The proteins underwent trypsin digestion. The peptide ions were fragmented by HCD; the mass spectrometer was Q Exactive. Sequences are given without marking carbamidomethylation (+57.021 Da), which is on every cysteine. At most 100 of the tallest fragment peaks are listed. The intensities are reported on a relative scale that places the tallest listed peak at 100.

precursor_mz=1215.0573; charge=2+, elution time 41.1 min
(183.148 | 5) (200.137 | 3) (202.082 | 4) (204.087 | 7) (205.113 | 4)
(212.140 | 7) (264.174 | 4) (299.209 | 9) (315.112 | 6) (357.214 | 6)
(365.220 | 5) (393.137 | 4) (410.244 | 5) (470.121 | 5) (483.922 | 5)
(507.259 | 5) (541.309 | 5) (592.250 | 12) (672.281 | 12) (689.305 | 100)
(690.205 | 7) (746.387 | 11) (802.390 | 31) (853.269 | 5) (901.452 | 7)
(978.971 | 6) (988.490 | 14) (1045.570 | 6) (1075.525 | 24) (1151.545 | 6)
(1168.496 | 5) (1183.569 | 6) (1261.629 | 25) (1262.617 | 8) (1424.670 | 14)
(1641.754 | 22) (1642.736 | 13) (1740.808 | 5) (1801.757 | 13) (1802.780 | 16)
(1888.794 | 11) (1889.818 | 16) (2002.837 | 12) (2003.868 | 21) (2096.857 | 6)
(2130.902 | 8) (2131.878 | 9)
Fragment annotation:
689.305  y6
802.390  y7
1261.629  y12
1075.525  y10
1641.754  y15
988.490  y9
1424.670  y13
1801.757  y16
592.250  y5
672.281  y6-NH3
2002.837  y18
1888.794  y17
299.209  b3
2130.902  y19
901.452  y8
315.112  PGC internal
541.309  b5
1740.808  b16
1168.496  b10
410.244  b4-NH3
202.082  NS internal
200.137  b2
Top candidate: KAVQNSCGCYSVSSVLPGCAER (0.99)
Modified residues: only the fixed ones
Elemental formula: C98H161N31O35S3
Calculated mass: 2428.0933 Da
Precursor error: +2.8 ppm
Share of listed intensity explained: 64%
Cleavages seen: 14 of 21
Precursor neutral mass: 2428.100 Da
Order not shown by the fragments: K1-A2, G8-C9, S11-V12, G18-R22